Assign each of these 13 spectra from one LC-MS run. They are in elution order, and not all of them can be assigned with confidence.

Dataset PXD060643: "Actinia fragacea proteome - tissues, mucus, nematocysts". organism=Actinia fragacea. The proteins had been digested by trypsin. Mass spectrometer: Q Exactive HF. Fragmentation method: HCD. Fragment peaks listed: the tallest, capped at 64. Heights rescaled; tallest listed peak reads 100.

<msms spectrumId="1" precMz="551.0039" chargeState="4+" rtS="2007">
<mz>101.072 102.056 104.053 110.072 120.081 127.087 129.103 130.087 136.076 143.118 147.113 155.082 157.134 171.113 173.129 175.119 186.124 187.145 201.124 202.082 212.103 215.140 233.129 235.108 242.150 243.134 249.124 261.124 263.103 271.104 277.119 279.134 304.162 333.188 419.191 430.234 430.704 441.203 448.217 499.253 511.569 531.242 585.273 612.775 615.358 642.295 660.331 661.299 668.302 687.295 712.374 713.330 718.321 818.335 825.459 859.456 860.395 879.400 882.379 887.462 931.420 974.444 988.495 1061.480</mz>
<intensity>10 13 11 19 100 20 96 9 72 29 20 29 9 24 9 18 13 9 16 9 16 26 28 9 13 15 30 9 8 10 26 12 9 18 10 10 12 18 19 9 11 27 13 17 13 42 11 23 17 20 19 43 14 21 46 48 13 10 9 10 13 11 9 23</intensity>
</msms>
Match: GKDFYGPGGPYSNFAGHDASR selected as M+1 (0.99)
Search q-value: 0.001
Annotated peaks:
175.119: y1
333.188: y3
585.273: y5
642.295: y6
713.330: y7
860.395: y8
430.704: y8²⁺
974.444: y9
1061.480: y10
531.242: y10²⁺
612.775: y11²⁺
661.299: y12²⁺
441.203: y12³⁺
718.321: y14²⁺
511.569: y15³⁺
186.124: b2
448.217: b4
668.302: b6
879.400: b9
127.087: int GP-CO
155.082: int GP
202.082: int SN
212.103: int GPG
233.129: int PY-CO
235.108: int DF-CO
261.124: int PY
263.103: int DF
110.072: immonium H
120.081: immonium F
136.076: immonium Y

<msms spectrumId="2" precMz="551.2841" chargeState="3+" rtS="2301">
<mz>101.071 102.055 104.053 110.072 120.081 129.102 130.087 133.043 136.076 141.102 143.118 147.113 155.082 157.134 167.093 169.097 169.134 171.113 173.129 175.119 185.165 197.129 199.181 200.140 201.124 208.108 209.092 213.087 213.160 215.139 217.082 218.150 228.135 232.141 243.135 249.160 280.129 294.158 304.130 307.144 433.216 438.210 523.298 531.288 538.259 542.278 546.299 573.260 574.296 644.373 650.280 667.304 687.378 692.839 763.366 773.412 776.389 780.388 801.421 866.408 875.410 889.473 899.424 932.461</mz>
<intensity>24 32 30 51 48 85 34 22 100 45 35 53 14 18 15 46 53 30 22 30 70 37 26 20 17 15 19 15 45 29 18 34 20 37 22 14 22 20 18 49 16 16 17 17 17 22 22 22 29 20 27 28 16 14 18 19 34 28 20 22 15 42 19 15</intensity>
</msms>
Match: APVIFSHSSAYALC[Carbamidomethyl]K selected as M+1 (0.65)
Annotated peaks:
147.113: y1
307.144: y2
899.424: y8
169.097: b2
129.102: y1-H2O
130.087: y1-NH3
141.102: a2
110.072: immonium H
120.081: immonium F
133.043: immonium C(cam)
136.076: immonium Y

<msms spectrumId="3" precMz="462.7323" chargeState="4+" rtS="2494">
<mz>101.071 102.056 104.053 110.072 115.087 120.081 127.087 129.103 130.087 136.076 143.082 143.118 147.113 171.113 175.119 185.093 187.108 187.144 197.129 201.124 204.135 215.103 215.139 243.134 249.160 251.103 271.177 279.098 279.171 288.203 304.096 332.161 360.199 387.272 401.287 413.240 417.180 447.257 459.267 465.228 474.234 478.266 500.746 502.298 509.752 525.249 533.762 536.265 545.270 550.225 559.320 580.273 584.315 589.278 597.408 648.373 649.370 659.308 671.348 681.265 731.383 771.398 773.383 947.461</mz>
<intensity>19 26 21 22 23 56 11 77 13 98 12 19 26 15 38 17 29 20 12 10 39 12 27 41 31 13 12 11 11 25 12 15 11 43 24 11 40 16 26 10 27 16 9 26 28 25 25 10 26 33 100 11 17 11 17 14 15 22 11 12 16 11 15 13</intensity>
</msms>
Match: IEIGMDVAASEFHKDGK selected as M+1 (0.99)
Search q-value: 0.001
Annotated peaks:
147.113: y1
204.135: y2
447.257: y4
584.315: y5
731.383: y6
947.461: y8
474.234: y8²⁺
509.752: y9²⁺
545.270: y10²⁺
243.134: b2
413.240: b4
659.308: b6
129.103: y1-H2O
130.087: y1-NH3
187.108: y2-NH3
465.228: y8-H2O²⁺
500.746: y9-H2O²⁺
536.265: y10-H2O²⁺
215.139: a2
304.096: int GMD
417.180: int IGMD
102.056: immonium E
104.053: immonium M
110.072: immonium H
120.081: immonium F

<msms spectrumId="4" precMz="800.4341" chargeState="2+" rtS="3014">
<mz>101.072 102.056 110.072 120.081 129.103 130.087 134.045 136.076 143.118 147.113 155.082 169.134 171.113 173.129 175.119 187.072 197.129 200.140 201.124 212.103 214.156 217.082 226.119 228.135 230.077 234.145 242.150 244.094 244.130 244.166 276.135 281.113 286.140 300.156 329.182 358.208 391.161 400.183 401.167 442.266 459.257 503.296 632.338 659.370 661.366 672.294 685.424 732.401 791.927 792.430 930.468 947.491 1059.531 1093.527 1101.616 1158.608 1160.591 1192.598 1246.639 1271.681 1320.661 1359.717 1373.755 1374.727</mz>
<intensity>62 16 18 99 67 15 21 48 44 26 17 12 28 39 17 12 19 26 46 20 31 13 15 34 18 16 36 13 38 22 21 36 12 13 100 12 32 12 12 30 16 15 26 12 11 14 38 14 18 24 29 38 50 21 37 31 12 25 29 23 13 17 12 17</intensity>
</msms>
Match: SIQIVGDDLTVTNPK (0.99)
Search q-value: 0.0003
Termini: one end was not made by the enzyme
Annotated peaks:
147.113: y1
244.166: y2
358.208: y3
459.257: y4
659.370: y6
1059.531: y10
1158.608: y11
1271.681: y12
201.124: b2
329.182: b3
442.266: b4
129.103: y1-H2O
130.087: y1-NH3
173.129: a2
791.927: parent-NH3²⁺
401.167: int GDDL
101.072: immonium Q
792.430: parent-NH3²⁺ M+1

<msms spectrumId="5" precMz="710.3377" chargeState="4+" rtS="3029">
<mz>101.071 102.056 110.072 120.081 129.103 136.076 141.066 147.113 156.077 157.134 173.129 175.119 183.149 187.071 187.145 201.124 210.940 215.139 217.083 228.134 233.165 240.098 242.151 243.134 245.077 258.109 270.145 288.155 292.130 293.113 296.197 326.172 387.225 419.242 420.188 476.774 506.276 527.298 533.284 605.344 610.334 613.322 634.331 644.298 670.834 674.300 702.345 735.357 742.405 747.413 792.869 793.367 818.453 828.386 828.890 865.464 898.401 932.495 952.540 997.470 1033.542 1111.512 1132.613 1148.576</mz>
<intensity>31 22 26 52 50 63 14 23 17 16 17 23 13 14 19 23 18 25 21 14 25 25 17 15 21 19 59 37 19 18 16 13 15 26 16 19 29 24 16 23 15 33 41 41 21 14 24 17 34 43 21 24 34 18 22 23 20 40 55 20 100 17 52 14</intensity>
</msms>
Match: IFEQHGADVNAADEDGDTPLHVSLMR selected as M+1 (0.98)
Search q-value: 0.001
Annotated peaks:
175.119: y1
419.242: y3
506.276: y4
605.344: y5
742.405: y6
952.540: y8
476.774: y8²⁺
527.298: y9²⁺
613.322: y11²⁺
670.834: y12²⁺
735.357: y13²⁺
792.869: y14²⁺
828.386: y15²⁺
898.401: b8
997.470: b9
1111.512: b10
233.165: a2
258.109: int AAD
101.071: immonium Q
102.056: immonium E
110.072: immonium H
120.081: immonium F
793.367: y14²⁺ M+1
828.890: y15²⁺ M+1

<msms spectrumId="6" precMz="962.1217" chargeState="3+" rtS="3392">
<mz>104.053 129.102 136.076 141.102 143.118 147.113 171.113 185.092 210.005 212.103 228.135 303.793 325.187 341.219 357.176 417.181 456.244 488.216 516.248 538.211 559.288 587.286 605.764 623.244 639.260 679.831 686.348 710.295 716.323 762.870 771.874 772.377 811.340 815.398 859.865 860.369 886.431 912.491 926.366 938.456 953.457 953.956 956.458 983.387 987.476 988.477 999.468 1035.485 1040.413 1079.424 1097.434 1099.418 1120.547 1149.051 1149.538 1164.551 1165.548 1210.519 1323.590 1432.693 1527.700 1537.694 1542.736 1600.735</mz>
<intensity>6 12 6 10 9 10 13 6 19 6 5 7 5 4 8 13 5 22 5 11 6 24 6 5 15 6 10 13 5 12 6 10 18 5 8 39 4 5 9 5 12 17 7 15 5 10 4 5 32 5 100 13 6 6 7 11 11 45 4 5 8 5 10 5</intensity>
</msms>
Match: AVMDAVVEATKN[Deamidated]GATTIIGGGDTATC[Carbamidomethyl]C[Carbamidomethyl]AK selected as M+1 (0.90)
Annotated peaks:
147.113: y1
538.211: y4
639.260: y5
710.295: y6
811.340: y7
926.366: y8
983.387: y9
1040.413: y10
1097.434: y11
1210.519: y12
605.764: y12²⁺
1323.590: y13
999.468: y20²⁺
1149.051: y23²⁺
171.113: b2
417.181: b4
488.216: b5
587.286: b6
686.348: b7
815.398: b8
886.431: b9
987.476: b10
679.831: b14²⁺
129.102: y1-H2O
1079.424: y11-H2O
1542.736: b16-H2O
771.874: b16-H2O²⁺
772.377: b16-NH3²⁺
143.118: a2
559.288: a6
228.135: int IGG
341.219: int IIGG
104.053: immonium M
988.477: b10 M+1

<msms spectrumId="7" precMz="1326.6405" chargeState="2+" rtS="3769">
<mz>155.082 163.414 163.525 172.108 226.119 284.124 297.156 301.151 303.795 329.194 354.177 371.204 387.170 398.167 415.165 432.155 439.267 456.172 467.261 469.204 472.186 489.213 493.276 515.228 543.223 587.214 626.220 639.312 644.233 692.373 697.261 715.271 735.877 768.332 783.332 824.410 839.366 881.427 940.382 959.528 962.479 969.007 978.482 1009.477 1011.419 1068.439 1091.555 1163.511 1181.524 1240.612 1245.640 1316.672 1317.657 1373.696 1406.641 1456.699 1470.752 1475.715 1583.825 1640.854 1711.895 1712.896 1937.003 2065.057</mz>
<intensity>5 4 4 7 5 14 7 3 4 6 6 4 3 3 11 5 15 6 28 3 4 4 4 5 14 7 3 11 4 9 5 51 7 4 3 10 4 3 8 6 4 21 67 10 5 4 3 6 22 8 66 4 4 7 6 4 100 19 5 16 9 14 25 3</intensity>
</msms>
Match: GDPGEMGAPGAAGLPGAPGLPGPP[Oxidation]GPMGPR selected as M+1 (0.65); alternatively GDPGEMGAPGAAGLPGAPGLPGPPGPM[Oxidation]GPR selected as M+1 (0.25)
Annotated peaks, taking the likeliest candidate:
329.194: y3
824.410: y8
881.427: y9
978.482: y10
1091.555: y11
1245.640: y13
1316.672: y14
1373.696: y15
1470.752: y16
735.877: y16²⁺
1583.825: y17
1640.854: y18
1711.895: y19
1937.003: y22
969.007: y22²⁺
2065.057: y24
456.172: b5
587.214: b6
644.233: b7
715.271: b8
940.382: b11
1011.419: b12
1068.439: b13
1181.524: b14
1406.641: b17
626.220: b7-H2O
697.261: b8-H2O
1163.511: b14-H2O
155.082: int PG
226.119: int GAP
284.124: int PGE
297.156: int APGA
354.177: int PGAAG
415.165: int PGEM
467.261: int PGAAGL
472.186: int PGEMG
493.276: int PGAPGL
543.223: int PGEMGA
1712.896: y19 M+1

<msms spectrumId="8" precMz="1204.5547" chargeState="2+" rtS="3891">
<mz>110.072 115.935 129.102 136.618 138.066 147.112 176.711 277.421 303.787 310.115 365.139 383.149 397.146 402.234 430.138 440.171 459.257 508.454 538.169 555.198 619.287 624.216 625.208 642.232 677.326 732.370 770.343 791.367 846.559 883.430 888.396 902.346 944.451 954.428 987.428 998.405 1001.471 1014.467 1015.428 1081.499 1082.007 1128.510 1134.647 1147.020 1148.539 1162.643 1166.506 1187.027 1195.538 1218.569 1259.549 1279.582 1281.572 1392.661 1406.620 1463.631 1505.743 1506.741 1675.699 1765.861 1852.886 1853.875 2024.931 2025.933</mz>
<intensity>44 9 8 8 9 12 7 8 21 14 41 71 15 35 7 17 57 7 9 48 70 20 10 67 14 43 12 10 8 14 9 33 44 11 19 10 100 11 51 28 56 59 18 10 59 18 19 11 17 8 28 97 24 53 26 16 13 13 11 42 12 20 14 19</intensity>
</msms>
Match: NMHGDSPYLIMFGPDIC[Carbamidomethyl]GPGTK selected as M+1 (0.99)
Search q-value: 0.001
Annotated peaks:
147.112: y1
402.234: y4
459.257: y5
619.287: y6
732.370: y7
944.451: y9
1001.471: y10
1148.539: y11
1279.582: y12
1392.661: y13
1505.743: y14
1765.861: y16
883.430: y16²⁺
1852.886: y17
2024.931: y19
1081.499: y20²⁺
1147.020: y21²⁺
383.149: b3
440.171: b4
555.198: b5
642.232: b6
902.346: b8
1015.428: b9
1128.510: b10
1259.549: b11
1406.620: b12
1463.631: b13
1675.699: b15
129.102: y1-H2O
365.139: b3-H2O
538.169: b5-NH3
624.216: b6-H2O
625.208: b6-NH3
998.405: b9-NH3
987.428: a9
1195.538: parent-NH3²⁺
310.115: int HGD
397.146: int HGDS
110.072: immonium H
1082.007: y20²⁺ M+1
1506.741: y14 M+1
1853.875: y17 M+1
2025.933: y19 M+1

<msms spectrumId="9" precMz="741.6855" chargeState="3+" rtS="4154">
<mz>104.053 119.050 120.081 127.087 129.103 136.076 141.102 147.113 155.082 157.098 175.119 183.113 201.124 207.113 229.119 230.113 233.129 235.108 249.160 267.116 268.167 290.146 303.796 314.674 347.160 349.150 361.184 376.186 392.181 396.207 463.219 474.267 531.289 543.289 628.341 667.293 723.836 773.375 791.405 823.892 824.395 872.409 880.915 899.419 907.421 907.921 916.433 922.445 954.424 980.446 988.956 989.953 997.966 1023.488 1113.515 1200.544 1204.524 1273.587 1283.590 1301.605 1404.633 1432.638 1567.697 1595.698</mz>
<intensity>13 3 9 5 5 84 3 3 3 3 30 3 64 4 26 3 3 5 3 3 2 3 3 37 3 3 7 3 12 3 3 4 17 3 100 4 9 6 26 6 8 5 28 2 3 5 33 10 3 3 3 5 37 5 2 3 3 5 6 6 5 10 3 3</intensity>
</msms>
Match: not identified

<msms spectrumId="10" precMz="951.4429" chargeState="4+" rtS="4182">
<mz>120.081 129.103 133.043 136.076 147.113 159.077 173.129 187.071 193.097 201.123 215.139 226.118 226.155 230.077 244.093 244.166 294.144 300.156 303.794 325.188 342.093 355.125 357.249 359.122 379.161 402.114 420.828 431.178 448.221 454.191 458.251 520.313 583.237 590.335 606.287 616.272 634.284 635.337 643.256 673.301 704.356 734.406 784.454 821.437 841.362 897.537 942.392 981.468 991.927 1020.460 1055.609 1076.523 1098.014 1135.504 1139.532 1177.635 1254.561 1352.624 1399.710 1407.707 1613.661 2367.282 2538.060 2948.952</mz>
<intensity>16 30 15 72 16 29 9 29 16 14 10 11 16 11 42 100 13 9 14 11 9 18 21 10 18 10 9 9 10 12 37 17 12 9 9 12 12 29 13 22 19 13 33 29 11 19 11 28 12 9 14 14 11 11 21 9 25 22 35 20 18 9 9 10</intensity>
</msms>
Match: DAGYGGLGLSIEGPSKAEINC[Carbamidomethyl]VDNEDGTC[Carbamidomethyl]SVDYLPK selected as M+2 (0.70); alternatively DAGYGGLGLSIEGPSKAEINC[Carbamidomethyl]VDN[Deamidated]EDGTC[Carbamidomethyl]SVDYLPK selected as M+1 (0.15)
Annotated peaks, taking the likeliest candidate:
147.113: y1
244.166: y2
357.249: y3
520.313: y4
635.337: y5
734.406: y6
821.437: y7
981.468: y8
1139.532: y10
1254.561: y11
187.071: b2
244.093: b3
634.284: b7
129.103: y1-H2O
226.155: y2-H2O
616.272: b7-H2O
673.301: b8-H2O
159.077: a2
606.287: a7
173.129: int LS-CO
201.123: int LS
230.077: int DN
300.156: int IEG
359.122: int DNE
133.043: immonium C(cam)
136.076: immonium Y

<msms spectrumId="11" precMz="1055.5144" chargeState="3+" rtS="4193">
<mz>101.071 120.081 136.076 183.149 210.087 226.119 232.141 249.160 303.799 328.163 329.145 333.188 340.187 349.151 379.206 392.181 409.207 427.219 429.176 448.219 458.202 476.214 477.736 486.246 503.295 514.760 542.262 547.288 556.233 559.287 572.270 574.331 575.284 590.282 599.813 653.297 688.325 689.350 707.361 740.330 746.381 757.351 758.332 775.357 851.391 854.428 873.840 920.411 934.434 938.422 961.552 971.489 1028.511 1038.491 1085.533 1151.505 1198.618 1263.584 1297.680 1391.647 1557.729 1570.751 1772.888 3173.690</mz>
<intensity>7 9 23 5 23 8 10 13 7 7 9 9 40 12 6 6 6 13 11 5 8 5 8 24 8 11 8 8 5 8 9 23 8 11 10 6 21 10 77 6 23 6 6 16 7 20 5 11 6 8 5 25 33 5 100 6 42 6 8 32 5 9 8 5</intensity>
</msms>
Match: YLDEDTIYHLQPSGSFVIGGPQGDAGLTGR selected as M+1 (0.90)
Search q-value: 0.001
Annotated peaks:
232.141: y2
333.188: y3
503.295: y5
574.331: y6
746.381: y8
971.489: y10
486.246: y10²⁺
1028.511: y11
514.760: y11²⁺
1085.533: y12
1198.618: y13
599.813: y13²⁺
1297.680: y14
1772.888: y19
392.181: b3
1263.584: b10
1391.647: b11
477.736: y10-NH3²⁺
1557.729: b13-H2O
851.391: b15-H2O²⁺
249.160: a2
226.119: int QP
329.145: int PSGS
379.206: int HLQ
476.214: int PSGSF
575.284: int PSGSFV
101.071: immonium Q
120.081: immonium F
136.076: immonium Y

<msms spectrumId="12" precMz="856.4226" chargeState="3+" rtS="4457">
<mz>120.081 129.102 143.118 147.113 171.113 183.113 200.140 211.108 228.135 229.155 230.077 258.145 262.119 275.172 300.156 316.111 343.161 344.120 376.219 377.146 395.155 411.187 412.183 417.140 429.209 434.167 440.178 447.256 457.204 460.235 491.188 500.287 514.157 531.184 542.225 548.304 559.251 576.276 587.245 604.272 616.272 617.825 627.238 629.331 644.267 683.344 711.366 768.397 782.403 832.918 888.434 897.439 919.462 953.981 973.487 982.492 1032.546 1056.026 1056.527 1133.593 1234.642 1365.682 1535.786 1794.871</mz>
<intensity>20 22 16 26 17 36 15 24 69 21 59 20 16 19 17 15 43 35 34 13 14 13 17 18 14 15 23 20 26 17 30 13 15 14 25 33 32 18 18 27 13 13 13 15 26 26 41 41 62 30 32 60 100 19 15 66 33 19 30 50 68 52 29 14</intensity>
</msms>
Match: INDNFGIEEGLMTTIHAYTATQK (0.99)
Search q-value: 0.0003
Termini: one end was not made by the enzyme
Annotated peaks:
147.113: y1
275.172: y2
376.219: y3
447.256: y4
548.304: y5
711.366: y6
782.403: y7
919.462: y8
460.235: y8²⁺
1032.546: y9
1133.593: y10
1234.642: y11
617.825: y11²⁺
1365.682: y12
683.344: y12²⁺
1535.786: y14
768.397: y14²⁺
832.918: y15²⁺
897.439: y16²⁺
953.981: y17²⁺
982.492: y18²⁺
1056.026: y19²⁺
228.135: b2
343.161: b3
457.204: b4
604.272: b5
129.102: y1-H2O
258.145: y2-NH3
888.434: y16-H2O²⁺
973.487: y18-H2O²⁺
211.108: b2-NH3
440.178: b4-NH3
587.245: b5-NH3
644.267: b6-NH3
200.140: a2
429.209: a4
576.276: a5
143.118: int GI-CO
171.113: int GI
230.077: int ND
262.119: int NF
300.156: int GIE
316.111: int EEG
344.120: int NDN
377.146: int DNF
434.167: int DNFG
491.188: int NDNF
120.081: immonium F
1056.527: y19²⁺ M+1

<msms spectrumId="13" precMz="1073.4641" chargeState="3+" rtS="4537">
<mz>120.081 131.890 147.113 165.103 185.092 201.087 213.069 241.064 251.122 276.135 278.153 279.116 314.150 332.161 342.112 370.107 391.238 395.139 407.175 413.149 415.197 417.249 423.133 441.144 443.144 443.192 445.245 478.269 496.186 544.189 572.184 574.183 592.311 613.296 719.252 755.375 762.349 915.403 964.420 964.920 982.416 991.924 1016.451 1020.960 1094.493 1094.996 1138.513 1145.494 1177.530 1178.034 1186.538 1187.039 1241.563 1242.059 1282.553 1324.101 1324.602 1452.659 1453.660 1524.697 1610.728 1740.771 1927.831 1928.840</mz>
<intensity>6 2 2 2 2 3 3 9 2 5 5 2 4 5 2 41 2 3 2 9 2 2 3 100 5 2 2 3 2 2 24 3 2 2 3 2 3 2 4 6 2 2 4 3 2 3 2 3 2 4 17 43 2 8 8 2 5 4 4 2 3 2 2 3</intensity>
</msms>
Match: C[Pyro-carbamidomethyl]PEAMFQPSFLGMESAGIHETC[Carbamidomethyl]YNSIMK (0.75)
Annotated peaks:
147.113: y1
278.153: y2
391.238: y3
478.269: y4
592.311: y5
755.375: y6
915.403: y7
1016.451: y8
1145.494: y9
1282.553: y10
1452.659: y12
762.349: y13²⁺
1610.728: y14
1927.831: y17
964.420: y17²⁺
1020.960: y18²⁺
1094.493: y19²⁺
1186.538: y21²⁺
1324.101: y23²⁺
241.064: b2
370.107: b3
441.144: b4
572.184: b5
719.252: b6
1177.530: y21-H2O²⁺
1178.034: y21-NH3²⁺
1241.563: y22-H2O²⁺
1242.059: y22-NH3²⁺
423.133: b4-H2O
213.069: a2
342.112: a3
413.149: a4
544.189: a5
185.092: int PS
201.087: int EA
251.122: int MF-CO
276.135: int FQ
279.116: int MF
314.150: int PSF-H2O
332.161: int PSF
407.175: int MFQ
445.245: int PSFL
120.081: immonium F
964.920: y17²⁺ M+1
1094.996: y19²⁺ M+1
1187.039: y21²⁺ M+1
1324.602: y23²⁺ M+1
1453.660: y12 M+1
1928.840: y17 M+1